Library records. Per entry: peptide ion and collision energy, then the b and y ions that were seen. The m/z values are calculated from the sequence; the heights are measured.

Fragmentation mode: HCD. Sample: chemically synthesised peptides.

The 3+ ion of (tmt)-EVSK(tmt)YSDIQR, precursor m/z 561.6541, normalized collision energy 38
175.119 258 y1
303.178 21 y2
359.213 82 b1
416.262 402 y3
451.789 113 b4^2+
458.281 41 b2
531.289 10 y4
533.321 41 b5^2+
545.313 10 b3
569.825 21 y7^2+
576.837 41 b6^2+
613.341 41 y8^2+
618.321 21 y5
634.350 999 b7^2+
662.875 93 y9^2+
690.892 134 b8^2+
754.922 155 b9^2+
781.384 21 y6

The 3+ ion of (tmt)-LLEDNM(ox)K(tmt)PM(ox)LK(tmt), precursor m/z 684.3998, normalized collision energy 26
343.254 250 b1
659.876 999 b7^2+
676.396 749 y7^2+
700.408 999 b4
733.448 500 y4
854.973 250 y10^2+

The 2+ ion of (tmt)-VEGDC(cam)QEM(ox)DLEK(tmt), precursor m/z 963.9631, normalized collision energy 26
329.239 440 b1
376.276 619 y1
458.281 480 b2
505.318 180 y2
515.303 80 b3
618.402 999 y3
630.330 939 b4
733.429 100 y4
790.360 80 b5
799.847 30 y11^2+
880.465 90 y5
1009.507 70 y6
1047.461 190 b7
1137.566 40 y7
1194.497 50 b8
1297.597 330 y8
1309.524 400 b9
1412.624 30 y9
1422.608 50 b10
1469.645 170 y10
1551.650 160 b11
1598.688 120 y11

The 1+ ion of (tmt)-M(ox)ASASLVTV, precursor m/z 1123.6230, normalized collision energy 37
118.086 10 y1
219.134 140 y2
318.202 20 y3
377.206 889 b1
448.243 380 b2
535.275 609 b3
606.312 549 b4
693.344 999 b5
806.428 490 b6
905.496 170 b7
1006.544 30 b8

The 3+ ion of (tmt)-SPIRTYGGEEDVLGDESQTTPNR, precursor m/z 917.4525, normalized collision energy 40
175.119 240 y1
317.202 220 b1
342.224 50 b4^2+
386.215 200 y3
392.748 10 b5^2+
414.255 20 b2
487.262 100 y4
502.790 10 b7^2+
527.339 90 b3
531.301 20 b8^2+
588.310 90 y5
595.822 90 b9^2+
660.343 100 b10^2+
716.369 50 y6
717.857 999 b11^2+
767.391 130 b12^2+
803.401 150 y7
823.933 50 b13^2+
852.444 30 b14^2+
909.957 120 b15^2+
932.443 220 y8
974.479 30 b16^2+
1047.470 60 y9
1104.492 210 y10
1217.576 140 y11
1316.644 80 y12
1431.671 30 y13
1434.706 140 b11

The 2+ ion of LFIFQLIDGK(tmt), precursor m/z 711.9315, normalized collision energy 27
261.160 490 b2
374.244 300 b3
376.276 230 y1
433.297 440 y2
521.312 90 b4
525.313 90 y7^2+
548.324 949 y3
649.371 260 b5
661.408 999 y4
762.455 270 b6
774.492 629 y5
875.539 80 b7
902.551 300 y6
1049.619 300 y7
1162.703 70 y8

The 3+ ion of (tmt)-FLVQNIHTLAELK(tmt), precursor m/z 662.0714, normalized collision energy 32
376.276 380 y1
377.239 50 b1
489.360 390 y2
490.323 90 b2
520.819 370 y7^2+
541.321 729 b7^2+
577.361 30 y8^2+
589.391 220 b3
591.845 839 b8^2+
618.402 529 y3
634.382 70 y9^2+
648.387 250 b9^2+
683.906 350 b10^2+
689.440 999 y4
698.411 10 y10^2+
717.450 230 b4
747.946 40 y11^2+
748.427 300 b11^2+
802.524 779 y5
804.488 60 y12^2+
804.969 110 b12^2+
831.493 709 b5
903.571 869 y6
944.577 809 b6
1040.630 250 y7
1081.636 40 b7

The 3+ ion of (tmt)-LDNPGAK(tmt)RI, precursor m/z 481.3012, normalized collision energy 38
132.102 30 y1
288.203 20 y2
343.254 90 b1
435.790 220 y6^2+
458.281 809 b2
492.811 999 y7^2+
550.325 160 y8^2+
572.324 619 b3
577.850 170 b7^2+
726.398 60 b5
797.435 30 b6
870.572 40 y6
1099.642 20 y8

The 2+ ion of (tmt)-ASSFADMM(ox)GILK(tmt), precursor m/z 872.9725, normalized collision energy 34
301.207 420 b1
376.276 839 y1
388.239 270 b2
475.271 220 b3
489.360 549 y2
602.444 90 y3
622.340 270 b4
659.465 320 y4
693.377 210 b5
806.501 40 y5
808.404 999 b6
937.541 170 y6
939.444 200 b7
1052.568 50 y7
1086.480 50 b8
1123.605 50 y8
1143.501 60 b9
1256.585 80 b10
1270.674 30 y9
1357.706 20 y10
1369.669 50 b11
1444.738 20 y11

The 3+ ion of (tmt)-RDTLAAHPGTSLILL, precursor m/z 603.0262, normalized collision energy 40
132.102 100 y1
245.186 160 y2
251.153 40 b2^2+
386.271 40 b1
393.737 30 b5^2+
429.256 170 b6^2+
475.787 50 y9^2+
497.785 999 b7^2+
501.298 50 b2
546.312 110 b8^2+
546.824 30 y11^2+
574.822 160 b9^2+
603.366 220 y12^2+
625.346 70 b10^2+
668.862 140 b11^2+
711.404 230 y14^2+
725.404 90 b12^2+
786.467 50 b5
857.504 280 b6
950.567 40 y9
994.563 390 b7

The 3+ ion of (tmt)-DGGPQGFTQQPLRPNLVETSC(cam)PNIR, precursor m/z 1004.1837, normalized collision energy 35
175.119 881 y1
288.203 176 y2
345.197 999 b1
402.219 294 b2
459.240 588 b3
499.299 353 y4
556.293 59 b4
659.329 118 y5
684.351 588 b5
741.373 588 b6
746.361 118 y6
778.404 59 y13^2+
806.426 176 b13^2+
847.409 470 y7
883.473 176 y15^2+
888.441 470 b7
911.974 59 b15^2+
947.502 118 y16^2+
968.516 118 b16^2+
976.452 294 y8
989.489 294 b8
1018.050 118 b17^2+
1075.520 235 y9
1082.571 176 b18^2+
1117.548 294 b9
1133.095 59 b19^2+
1135.589 59 y19^2+
1164.100 118 y20^2+
1176.611 118 b20^2+
1188.604 118 y10
1245.606 353 b10
1276.656 118 y22^2+
1302.647 59 y11
1333.677 353 y24^2+
1362.174 59 b23^2+
1399.700 881 y12
1455.743 59 b12